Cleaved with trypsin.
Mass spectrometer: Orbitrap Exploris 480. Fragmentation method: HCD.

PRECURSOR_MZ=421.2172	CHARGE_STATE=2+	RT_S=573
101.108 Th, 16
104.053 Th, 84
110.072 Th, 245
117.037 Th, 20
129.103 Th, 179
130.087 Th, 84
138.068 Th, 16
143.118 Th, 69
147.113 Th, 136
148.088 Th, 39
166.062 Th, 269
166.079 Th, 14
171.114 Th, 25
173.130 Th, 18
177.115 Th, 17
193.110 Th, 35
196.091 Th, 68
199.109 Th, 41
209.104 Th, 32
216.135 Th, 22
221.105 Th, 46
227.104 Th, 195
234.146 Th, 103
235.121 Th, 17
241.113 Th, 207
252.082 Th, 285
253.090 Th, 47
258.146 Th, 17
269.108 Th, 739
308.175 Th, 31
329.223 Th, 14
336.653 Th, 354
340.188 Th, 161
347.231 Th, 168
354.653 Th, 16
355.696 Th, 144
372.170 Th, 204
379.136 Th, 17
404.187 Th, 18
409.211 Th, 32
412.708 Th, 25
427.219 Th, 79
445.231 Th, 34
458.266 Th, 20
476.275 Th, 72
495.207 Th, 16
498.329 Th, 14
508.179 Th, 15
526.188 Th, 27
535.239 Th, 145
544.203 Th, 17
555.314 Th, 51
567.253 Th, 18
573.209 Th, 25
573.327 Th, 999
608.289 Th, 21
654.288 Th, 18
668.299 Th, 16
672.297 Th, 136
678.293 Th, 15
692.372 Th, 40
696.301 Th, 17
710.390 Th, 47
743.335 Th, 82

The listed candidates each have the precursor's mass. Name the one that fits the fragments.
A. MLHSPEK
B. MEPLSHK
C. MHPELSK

Choice C (MHPELSK). Matched ions (b and y): 3 for A, 3 for B and 10 for C.

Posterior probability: 99%
Interpreted peaks: 101.108 [immonium K]; 104.053 [immonium M]; 110.072 [immonium H]; 129.103 [y1-H2O]; 130.087 [y1-NH3]; 147.113 [y1]; 199.109 [internal-PE-CO]; 216.135 [y2-H2O]; 227.104 [internal-PE]; 234.146 [y2]; 235.121 [internal-HP]; 241.113 [a2]; 269.108 [b2]; 329.223 [y3-H2O]; 340.188 [internal-PEL]; 347.231 [y3]; 355.696 [y6++]; 412.708 [prec-NH3++]; 427.219 [internal-PELS]; 458.266 [y4-H2O]; 476.275 [y4]; 495.207 [b4]; 555.314 [y5-H2O]; 573.327 [y5]; 608.289 [b5]; 692.372 [y6-H2O]; 710.390 [y6]